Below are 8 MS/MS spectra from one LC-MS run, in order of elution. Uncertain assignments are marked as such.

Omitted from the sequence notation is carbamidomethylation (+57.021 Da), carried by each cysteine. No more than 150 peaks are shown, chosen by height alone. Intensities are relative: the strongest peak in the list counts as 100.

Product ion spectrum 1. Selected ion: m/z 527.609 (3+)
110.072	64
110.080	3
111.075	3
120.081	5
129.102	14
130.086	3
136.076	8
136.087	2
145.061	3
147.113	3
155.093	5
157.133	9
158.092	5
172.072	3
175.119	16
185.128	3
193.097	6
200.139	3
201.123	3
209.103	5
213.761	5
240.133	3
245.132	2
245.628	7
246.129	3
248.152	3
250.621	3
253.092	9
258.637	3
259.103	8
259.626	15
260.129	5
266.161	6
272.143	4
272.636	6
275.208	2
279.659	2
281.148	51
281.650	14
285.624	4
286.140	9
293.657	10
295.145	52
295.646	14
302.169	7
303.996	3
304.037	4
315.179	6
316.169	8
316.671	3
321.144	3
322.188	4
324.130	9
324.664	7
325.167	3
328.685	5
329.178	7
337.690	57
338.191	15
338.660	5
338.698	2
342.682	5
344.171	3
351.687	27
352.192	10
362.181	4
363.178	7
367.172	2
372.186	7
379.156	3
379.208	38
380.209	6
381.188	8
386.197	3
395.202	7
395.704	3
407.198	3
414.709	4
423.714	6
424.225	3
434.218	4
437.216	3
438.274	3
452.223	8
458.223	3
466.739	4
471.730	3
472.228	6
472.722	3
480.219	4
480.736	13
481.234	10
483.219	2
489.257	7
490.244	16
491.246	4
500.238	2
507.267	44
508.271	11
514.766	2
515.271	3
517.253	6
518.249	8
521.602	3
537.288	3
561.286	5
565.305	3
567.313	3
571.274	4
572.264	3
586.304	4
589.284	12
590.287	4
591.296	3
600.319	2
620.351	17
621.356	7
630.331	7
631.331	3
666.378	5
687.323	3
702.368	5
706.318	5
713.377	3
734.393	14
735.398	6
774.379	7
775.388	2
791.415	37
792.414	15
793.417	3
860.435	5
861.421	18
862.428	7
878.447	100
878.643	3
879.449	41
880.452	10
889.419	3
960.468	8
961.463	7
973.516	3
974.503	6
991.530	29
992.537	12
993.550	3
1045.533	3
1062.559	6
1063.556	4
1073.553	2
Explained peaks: -
Best hit: not identified

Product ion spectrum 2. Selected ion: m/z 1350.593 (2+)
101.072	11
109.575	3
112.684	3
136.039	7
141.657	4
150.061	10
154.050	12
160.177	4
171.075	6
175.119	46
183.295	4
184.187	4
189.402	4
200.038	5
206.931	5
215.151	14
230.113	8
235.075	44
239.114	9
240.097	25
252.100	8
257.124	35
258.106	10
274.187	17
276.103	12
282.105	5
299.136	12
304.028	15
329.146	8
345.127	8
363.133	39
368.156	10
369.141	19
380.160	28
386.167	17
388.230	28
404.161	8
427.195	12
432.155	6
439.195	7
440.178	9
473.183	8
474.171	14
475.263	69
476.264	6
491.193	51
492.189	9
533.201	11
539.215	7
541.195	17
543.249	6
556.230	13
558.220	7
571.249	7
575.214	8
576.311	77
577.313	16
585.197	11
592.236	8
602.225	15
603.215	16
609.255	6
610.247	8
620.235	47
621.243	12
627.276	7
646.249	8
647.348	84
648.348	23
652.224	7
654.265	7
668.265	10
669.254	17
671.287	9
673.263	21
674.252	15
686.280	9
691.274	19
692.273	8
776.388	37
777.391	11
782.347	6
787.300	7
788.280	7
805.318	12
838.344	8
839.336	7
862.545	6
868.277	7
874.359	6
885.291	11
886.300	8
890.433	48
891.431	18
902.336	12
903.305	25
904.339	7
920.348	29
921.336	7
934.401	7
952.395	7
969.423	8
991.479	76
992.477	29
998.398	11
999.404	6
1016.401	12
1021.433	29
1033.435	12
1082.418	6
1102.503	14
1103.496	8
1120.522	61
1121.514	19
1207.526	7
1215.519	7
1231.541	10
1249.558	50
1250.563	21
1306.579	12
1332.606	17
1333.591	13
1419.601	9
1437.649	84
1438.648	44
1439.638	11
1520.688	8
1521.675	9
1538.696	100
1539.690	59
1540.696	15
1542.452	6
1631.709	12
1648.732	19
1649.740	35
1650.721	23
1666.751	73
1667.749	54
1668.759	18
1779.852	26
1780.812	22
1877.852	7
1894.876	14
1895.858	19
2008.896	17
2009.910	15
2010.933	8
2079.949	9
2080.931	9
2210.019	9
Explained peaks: -
Best hit: not identified

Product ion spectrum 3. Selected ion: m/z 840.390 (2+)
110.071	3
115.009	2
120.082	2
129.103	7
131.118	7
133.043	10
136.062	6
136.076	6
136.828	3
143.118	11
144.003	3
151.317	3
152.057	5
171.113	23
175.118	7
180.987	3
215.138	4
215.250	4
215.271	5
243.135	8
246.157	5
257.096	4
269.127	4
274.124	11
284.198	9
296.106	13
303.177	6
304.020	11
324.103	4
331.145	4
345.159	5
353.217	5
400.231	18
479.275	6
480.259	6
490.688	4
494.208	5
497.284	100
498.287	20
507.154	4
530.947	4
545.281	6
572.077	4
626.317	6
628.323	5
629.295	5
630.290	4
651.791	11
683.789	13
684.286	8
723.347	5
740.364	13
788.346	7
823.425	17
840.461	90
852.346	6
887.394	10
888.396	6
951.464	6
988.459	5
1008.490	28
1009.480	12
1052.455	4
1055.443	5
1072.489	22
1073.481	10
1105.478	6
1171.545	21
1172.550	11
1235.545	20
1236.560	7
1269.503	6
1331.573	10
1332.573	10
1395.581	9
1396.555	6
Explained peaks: -
Best hit: none found

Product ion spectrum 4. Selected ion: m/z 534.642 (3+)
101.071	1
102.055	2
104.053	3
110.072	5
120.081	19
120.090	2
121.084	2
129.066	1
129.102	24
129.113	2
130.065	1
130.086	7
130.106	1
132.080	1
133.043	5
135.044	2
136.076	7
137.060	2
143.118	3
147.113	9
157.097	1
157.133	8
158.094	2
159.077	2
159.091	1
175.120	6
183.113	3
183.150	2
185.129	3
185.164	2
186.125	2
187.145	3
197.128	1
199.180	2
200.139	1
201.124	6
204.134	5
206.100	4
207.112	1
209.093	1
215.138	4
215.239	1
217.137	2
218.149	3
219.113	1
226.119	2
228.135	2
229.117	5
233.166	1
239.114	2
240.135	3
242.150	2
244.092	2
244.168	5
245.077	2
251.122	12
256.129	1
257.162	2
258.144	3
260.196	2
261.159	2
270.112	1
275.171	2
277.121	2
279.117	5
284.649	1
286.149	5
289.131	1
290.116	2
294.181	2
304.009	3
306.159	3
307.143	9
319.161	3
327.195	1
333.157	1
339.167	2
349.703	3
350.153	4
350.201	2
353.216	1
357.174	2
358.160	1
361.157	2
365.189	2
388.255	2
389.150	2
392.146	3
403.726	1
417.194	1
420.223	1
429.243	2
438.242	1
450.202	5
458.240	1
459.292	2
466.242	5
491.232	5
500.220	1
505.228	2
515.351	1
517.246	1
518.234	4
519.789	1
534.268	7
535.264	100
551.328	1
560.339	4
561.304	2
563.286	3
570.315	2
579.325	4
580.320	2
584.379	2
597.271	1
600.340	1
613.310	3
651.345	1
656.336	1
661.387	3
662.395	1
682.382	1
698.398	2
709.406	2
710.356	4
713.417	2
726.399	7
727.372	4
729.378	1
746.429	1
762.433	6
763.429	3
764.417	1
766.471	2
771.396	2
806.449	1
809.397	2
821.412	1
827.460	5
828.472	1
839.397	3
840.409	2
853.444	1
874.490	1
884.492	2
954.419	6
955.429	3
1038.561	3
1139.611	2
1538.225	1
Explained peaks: -
Best hit: unidentified

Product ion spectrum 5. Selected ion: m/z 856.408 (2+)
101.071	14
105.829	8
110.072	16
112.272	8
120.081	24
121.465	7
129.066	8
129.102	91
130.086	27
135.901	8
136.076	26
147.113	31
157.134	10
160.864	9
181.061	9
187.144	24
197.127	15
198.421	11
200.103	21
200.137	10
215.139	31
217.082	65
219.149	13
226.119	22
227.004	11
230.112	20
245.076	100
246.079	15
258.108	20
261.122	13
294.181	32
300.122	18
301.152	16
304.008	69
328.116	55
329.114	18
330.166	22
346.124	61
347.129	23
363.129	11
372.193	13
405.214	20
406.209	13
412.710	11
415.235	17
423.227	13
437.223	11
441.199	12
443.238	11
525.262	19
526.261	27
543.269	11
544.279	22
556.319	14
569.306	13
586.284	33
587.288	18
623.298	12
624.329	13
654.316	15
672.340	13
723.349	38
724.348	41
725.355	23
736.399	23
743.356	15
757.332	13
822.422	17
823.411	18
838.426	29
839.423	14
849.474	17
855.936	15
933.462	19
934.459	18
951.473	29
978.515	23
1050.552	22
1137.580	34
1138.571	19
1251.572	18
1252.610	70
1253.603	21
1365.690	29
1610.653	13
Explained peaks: -
Best hit: no reliable match

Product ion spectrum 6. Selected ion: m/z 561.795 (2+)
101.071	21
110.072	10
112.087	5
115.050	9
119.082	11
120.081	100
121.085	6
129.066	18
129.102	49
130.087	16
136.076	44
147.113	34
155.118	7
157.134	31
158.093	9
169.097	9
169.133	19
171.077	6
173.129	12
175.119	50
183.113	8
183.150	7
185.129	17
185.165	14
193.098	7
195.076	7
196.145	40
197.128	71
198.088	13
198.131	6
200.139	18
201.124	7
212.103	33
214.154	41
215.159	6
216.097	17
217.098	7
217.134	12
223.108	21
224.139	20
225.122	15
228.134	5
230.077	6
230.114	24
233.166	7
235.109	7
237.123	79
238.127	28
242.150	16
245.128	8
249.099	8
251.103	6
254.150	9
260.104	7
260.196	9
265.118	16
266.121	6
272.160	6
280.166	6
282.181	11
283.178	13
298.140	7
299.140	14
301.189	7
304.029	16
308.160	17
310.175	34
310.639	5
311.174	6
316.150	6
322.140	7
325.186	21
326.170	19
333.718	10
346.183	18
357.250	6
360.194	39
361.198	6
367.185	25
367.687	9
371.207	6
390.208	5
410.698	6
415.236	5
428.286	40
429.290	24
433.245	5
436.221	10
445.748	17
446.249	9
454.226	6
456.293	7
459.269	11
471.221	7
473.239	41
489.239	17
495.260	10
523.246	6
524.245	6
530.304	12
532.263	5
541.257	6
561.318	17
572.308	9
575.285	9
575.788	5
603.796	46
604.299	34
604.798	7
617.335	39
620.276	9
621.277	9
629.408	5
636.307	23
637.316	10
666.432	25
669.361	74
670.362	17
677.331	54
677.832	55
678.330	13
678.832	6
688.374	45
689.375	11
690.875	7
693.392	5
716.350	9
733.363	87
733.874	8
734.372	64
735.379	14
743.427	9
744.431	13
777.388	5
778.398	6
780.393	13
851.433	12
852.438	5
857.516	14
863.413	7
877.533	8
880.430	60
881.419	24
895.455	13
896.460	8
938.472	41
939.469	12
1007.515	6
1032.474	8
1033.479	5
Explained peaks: 147.113 (y1), 310.175 (y2), 473.239 (y3), 572.308 (y4), 669.361 (y5), 225.122 (b2), 326.170 (b3), 454.226 (b4), 129.102 (y1-H2O), 130.087 (y1-NH3), 780.393 (y6-NH3), 308.160 (b3-H2O), 436.221 (b4-H2O), 197.128 (a2), 101.071 (immonium Q), 136.076 (immonium Y), 198.131 (a2 isotope), 670.362 (y5 isotope)
Best hit: [Gln->pyro-Glu]-QLTQPVYYK
Assignment confidence: 98%

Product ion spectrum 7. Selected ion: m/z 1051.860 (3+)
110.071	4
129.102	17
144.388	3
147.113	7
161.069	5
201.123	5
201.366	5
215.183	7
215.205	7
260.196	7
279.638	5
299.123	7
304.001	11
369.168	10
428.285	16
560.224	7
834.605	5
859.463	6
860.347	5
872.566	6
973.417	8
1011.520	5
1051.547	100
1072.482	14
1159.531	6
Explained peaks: -
Best hit: unidentified

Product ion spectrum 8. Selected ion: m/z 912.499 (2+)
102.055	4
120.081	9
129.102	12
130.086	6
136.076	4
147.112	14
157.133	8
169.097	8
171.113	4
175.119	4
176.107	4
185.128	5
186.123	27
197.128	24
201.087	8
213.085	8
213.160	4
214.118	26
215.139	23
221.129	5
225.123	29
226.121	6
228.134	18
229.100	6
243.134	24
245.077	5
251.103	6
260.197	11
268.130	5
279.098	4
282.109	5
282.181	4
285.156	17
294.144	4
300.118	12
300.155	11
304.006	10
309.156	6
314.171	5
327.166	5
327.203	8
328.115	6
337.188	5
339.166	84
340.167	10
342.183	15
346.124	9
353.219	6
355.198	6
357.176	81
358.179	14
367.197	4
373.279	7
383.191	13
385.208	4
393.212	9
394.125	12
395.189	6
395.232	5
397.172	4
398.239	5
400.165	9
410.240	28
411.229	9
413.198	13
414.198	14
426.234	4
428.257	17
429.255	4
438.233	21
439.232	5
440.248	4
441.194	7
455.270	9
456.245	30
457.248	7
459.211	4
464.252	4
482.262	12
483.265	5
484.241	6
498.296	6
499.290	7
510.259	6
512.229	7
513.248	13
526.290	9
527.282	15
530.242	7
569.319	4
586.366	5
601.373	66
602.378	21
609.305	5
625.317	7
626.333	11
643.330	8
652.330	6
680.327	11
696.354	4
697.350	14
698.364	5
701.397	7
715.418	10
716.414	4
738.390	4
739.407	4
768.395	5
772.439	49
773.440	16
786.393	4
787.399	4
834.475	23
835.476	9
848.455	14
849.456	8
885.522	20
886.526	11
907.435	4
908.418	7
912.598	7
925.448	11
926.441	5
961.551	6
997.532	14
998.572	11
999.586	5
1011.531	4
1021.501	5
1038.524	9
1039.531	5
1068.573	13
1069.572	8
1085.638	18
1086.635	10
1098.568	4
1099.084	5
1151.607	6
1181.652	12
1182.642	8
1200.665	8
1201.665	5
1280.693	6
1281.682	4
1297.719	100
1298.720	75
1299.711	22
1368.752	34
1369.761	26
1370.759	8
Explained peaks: 147.112 (y1), 395.232 (y3), 834.475 (y7), 997.532 (y8), 1068.573 (y9), 1181.652 (y10), 185.128 (b2), 300.155 (b3), 530.242 (b5), 643.330 (b6), 129.102 (y1-H2O), 130.086 (y1-NH3), 512.229 (b5-H2O), 625.317 (b6-H2O), 157.133 (a2), 102.055 (immonium E), 120.081 (immonium F), 136.076 (immonium Y), 835.476 (y7 isotope), 1069.572 (y9 isotope)
Best hit: AIDETLIAYPQTIFTK
Assignment confidence: 90%

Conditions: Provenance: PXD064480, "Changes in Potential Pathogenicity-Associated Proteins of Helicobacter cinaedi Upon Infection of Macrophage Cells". The origin of the sample is Helicobacter cinaedi CCUG 18818 = ATCC BAA-847. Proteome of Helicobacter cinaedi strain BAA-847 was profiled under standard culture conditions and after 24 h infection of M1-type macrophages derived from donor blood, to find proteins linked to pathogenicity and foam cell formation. The sample: strain: ATCC BAA-847. The digesting enzyme was trypsin. Instrument | Q Exactive HF.